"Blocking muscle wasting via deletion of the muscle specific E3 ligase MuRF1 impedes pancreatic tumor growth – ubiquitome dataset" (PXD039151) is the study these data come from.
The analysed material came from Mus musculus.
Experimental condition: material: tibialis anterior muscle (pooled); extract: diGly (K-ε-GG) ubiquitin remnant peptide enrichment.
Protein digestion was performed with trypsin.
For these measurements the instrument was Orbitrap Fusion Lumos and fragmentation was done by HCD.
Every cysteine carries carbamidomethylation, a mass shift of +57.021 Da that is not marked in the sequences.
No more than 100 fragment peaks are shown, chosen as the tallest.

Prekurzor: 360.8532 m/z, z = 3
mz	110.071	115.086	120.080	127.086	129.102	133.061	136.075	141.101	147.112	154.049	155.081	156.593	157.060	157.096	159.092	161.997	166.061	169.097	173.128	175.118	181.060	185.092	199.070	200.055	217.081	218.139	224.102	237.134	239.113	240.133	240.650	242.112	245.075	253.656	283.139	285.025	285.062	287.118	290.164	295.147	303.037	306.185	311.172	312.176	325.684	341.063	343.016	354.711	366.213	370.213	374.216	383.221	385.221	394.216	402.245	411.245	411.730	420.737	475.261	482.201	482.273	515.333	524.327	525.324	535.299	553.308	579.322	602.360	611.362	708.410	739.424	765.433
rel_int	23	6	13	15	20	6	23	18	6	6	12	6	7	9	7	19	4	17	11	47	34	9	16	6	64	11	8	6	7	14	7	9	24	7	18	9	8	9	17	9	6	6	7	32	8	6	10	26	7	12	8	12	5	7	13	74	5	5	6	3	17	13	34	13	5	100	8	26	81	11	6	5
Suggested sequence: DEAGPSIVHR
Estimated confidence: confident
Competing matches: none
Mass error: +1.7 ppm | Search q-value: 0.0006 | Observed mass: 1079.538 Da | Peptide ends: one end was not made by the enzyme
Marked peaks:
175.118 → y1
312.176 → y2
156.593 → y2(2+)
411.245 → y3
524.327 → y4
611.362 → y5
306.185 → y5(2+)
708.410 → y6
354.711 → y6(2+)
765.433 → y7
383.221 → y7(2+)
245.075 → b2
295.147 → y2-NH3
394.216 → y3-NH3
374.216 → y7-H2O(2+)
217.081 → a2
127.086 → int(GP-CO)
155.081 → int(GP)
157.096 → int(PS-CO)
185.092 → int(PS)
224.102 → int(GPS-H2O)
237.134 → int(VH)
242.112 → int(GPS)
110.071 → imm(H)